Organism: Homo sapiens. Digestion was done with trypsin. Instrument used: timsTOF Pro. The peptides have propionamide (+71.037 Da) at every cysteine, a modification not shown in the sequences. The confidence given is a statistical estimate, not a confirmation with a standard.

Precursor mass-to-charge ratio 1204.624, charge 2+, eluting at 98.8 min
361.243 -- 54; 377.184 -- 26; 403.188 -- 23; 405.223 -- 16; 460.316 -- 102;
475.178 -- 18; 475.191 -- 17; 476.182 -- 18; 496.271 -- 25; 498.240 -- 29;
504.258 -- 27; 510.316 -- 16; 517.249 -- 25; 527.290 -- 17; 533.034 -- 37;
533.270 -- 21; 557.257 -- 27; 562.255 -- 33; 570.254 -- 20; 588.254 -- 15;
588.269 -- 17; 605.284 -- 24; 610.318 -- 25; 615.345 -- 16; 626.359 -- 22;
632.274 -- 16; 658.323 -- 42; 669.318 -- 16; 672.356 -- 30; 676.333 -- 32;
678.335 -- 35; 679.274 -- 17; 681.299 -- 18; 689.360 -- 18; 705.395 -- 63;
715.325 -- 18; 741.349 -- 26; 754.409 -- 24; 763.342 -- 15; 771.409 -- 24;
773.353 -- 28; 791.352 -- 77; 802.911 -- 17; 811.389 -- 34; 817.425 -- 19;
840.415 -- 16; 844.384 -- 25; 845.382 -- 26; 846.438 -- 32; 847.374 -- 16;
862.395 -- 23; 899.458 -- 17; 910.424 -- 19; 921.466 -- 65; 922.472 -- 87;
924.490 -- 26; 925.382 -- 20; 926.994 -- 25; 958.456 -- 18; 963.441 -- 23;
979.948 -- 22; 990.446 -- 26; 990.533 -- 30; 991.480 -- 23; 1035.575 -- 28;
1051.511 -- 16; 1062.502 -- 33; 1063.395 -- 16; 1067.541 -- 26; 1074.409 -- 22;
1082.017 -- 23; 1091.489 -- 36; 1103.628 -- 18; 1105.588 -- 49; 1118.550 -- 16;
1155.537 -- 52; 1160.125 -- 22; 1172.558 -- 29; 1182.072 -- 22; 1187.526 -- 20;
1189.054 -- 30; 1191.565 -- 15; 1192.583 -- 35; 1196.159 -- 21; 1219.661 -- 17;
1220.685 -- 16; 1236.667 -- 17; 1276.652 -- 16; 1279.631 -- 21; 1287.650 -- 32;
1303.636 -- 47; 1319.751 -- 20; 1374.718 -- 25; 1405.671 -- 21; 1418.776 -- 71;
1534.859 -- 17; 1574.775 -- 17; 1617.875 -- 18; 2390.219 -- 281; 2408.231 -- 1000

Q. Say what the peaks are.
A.
  361.243 y3
  460.316 y4
  705.395 y6
  921.466 y8
  1105.588 y10
  1418.776 y13
  1617.875 y15
  377.184 b3
  605.284 b5
  676.333 b6
  791.352 b7
  862.395 b8
  990.446 b9
  1091.489 b10
  1303.636 b12
  1574.775 b15
  817.425 y7-17
  475.178 b4-17
  588.269 b5-17
  658.323 b6-18
  773.353 b7-18
  844.384 b8-18
  845.382 b8-17
  1172.558 b11-18
  2408.231 precursor

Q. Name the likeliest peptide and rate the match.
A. QTFDLADAQTVLALSECAVTLK
Reliability: 0.99

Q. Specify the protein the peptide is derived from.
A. Exportin-T (XPOT, O43592), residues 884 to 905.